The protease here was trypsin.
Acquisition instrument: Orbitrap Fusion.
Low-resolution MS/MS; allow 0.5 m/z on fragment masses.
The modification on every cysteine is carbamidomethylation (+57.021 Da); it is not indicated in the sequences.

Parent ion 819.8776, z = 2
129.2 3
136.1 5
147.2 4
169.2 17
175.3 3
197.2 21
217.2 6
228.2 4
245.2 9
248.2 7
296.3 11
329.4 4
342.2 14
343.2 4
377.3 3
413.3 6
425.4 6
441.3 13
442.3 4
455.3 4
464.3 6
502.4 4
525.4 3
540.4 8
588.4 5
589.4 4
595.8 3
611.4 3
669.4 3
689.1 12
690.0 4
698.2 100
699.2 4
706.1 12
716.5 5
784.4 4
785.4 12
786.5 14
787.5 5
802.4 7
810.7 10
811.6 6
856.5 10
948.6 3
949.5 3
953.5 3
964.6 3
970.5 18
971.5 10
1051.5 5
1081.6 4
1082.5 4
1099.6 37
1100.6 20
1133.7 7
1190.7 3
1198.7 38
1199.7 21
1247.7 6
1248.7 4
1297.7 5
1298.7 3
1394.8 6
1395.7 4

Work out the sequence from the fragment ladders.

The precursor m/z of 819.8776 at charge 2+ translates to a neutral mass of 1637.741 Da.

Take water plus a proton (19.018) as the start and read the y series from the C-terminus:
y1 147.2: +128.2 = K/Q
y2 248.2: +101.0 = T
y3 377.3: +129.1 = E
y4 464.3: +87.0 = S
y5 611.4: +147.1 = F
y? 856.5: +245.1 = possibly M + N
y? 970.5: +114.0 = N
y? 1099.6: +129.1 = E
y? 1198.7: +99.1 = V
y? 1297.7: +99.0 = V
y? 1394.8: +97.1 = P
Spacing between the final y ion and MH+: 243.9 = possibly D + E, or F + P, or L/I + M, or M(+15.99) + P

Start at 1.007 (a proton) and follow the b series from the N-terminus:
b2 245.2: +244.2 = possibly D + E, or F + P, or L/I + M, or M(+15.99) + P
b3 342.2: +97.0 = P
b4 441.3: +99.1 = V
b5 540.4: +99.1 = V
b6 669.4: +129.0 = E

Putting the steps together: [244.2]PVVEN[245.1]FSET(K/Q). This is not a full sequence.

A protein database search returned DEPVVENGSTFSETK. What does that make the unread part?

- DE: calculated 244.070, observed 244.2
- GST: calculated 245.101, observed 245.1
Its calculated mass is 1637.742 Da, and the precursor gives 1637.741.

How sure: 99%
Peak assignments:
147.2	y1
248.2	y2
377.3	y3
464.3	y4
611.4	y5
856.5	y8
970.5	y9
1099.6	y10
1198.7	y11
1297.7	y12
1394.8	y13
698.2	y13++
245.2	b2
342.2	b3
441.3	b4
540.4	b5
669.4	b6
129.2	y1-H2O
953.5	y9-NH3
1081.6	y10-H2O
689.1	y13-H2O++
217.2	a2
413.3	a4
810.7	prec-H2O++
442.3	b4 iso1
971.5	y9 iso1
1100.6	y10 iso1
1199.7	y11 iso1
1298.7	y12 iso1
1395.7	y13 iso1